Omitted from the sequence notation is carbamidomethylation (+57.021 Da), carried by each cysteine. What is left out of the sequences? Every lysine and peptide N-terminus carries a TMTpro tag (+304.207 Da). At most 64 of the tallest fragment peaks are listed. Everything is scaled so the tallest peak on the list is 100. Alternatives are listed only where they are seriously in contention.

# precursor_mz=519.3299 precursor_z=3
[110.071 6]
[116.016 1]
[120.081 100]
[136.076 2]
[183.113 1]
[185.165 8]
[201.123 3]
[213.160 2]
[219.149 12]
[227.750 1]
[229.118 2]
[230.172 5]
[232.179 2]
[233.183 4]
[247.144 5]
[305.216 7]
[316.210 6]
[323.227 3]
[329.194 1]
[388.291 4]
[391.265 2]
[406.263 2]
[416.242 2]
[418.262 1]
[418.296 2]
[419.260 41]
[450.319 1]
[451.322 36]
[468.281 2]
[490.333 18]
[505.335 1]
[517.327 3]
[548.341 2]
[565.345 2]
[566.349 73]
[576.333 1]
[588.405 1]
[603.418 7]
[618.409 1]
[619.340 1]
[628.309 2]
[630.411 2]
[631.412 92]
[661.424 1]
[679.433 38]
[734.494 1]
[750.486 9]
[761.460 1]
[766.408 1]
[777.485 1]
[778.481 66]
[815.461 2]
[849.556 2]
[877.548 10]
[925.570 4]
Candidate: NVIFVIDK
Probability correct: 99%
Close rivals: none close
Mods: only the fixed ones | Elemental formula: C61[13C]14H124N12[15N]4O18 | Explained intensity: 89% | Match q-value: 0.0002 | Source protein: Inter-alpha-trypsin inhibitor heavy chain H4 (ITIH4, Q3T052) | Organism: Bos taurus | Neutral mass: 1554.968 Da | Order taken from the database: V2-I3
Ion assignments: {"120.081": "imm F", "185.165": "internal VI-CO", "201.123": "internal ID-CO", "213.160": "internal VI", "219.149": "internal FV-CO", "229.118": "internal ID", "247.144": "internal FV", "305.216": "whole tag", "391.265": "a1", "419.260": "b1", "451.322": "y1", "490.333": "a2", "548.341": "y2-H2O", "566.349": "y2", "603.418": "a3", "631.412": "b3", "661.424": "y3-H2O", "679.433": "y3", "750.486": "a4", "761.460": "b4-NH3", "778.481": "b4", "849.556": "a5", "877.548": "b5", "925.570": "y5"}

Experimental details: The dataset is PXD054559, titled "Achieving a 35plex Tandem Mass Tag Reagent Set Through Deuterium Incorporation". Derived from Homo sapiens. Sample conditions: material: cells. Protease: trypsin. MS/MS fragmentation: HCD.